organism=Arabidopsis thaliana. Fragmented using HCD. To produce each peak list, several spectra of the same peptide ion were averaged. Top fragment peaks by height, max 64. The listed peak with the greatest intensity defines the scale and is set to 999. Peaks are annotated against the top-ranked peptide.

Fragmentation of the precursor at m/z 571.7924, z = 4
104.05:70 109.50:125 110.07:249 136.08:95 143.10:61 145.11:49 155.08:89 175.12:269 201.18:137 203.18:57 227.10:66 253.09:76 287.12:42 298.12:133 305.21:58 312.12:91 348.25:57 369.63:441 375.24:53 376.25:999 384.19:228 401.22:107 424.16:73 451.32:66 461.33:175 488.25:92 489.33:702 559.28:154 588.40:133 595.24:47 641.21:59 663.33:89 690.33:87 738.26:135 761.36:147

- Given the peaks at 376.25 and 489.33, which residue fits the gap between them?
  A residue mass of 113.08, that of leucine or isoleucine (L/I), matches the observed gap of 113.08.

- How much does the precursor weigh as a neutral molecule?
  In daltons, 2283.140, from (m/z − 1.00728) × 4.

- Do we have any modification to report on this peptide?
  Yes, the peptide is modified: an iTRAQ 8-plex tag on the N-terminus and carbamidomethylation on C6.

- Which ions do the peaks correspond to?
  175.12 = y1; 401.22 = y3; 488.25 = y4; 559.28 = y5; 690.33 = y6; 761.36 = y7; 376.25 = b1; 489.33 = b2; 588.40 = b3; 663.33 = b11 2+; 384.19 = y3-NH3; 348.25 = a1; 461.33 = a2; 155.08 = int. PG; 227.10 = int. PE; 253.09 = int. HD; 104.05 = Imm-M; 110.07 = Imm-H; 305.21 = cleaved tag

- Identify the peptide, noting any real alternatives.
  - (itraq8)-ALVPGC(cam)GGGHDVVAMASPER 99%